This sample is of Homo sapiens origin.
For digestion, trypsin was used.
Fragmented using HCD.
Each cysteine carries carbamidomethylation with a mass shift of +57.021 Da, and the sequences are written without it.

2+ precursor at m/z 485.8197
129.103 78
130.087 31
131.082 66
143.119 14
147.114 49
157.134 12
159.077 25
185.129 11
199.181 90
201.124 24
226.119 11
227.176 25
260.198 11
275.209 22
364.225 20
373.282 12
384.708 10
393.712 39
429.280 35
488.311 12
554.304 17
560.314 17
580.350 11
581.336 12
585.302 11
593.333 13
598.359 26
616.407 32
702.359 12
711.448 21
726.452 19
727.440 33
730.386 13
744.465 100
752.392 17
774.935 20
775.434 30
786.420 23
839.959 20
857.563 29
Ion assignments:
147.11: y1 +K
260.20: y2 +I
373.28: y3 +I
488.31: y4 +D
616.41: y5 +K
744.47: y6 +Q
429.28: y7(2+) +I
227.18: b2 +II
598.36: b5 +QKD
711.45: b6 +I
129.10: y1-H2O
130.09: y1-NH3
726.45: y6-H2O
727.44: y6-NH3
364.23: y6-NH3(2+)
580.35: b5-H2O
581.34: b5-NH3
199.18: a2
Best hit: IIQKDIIK
Posterior probability: 0.99
Other possibilities: none close
Modifications: none
Molecular formula: C45H83N11O12
Organism: Homo sapiens
Stretches of unproven order: none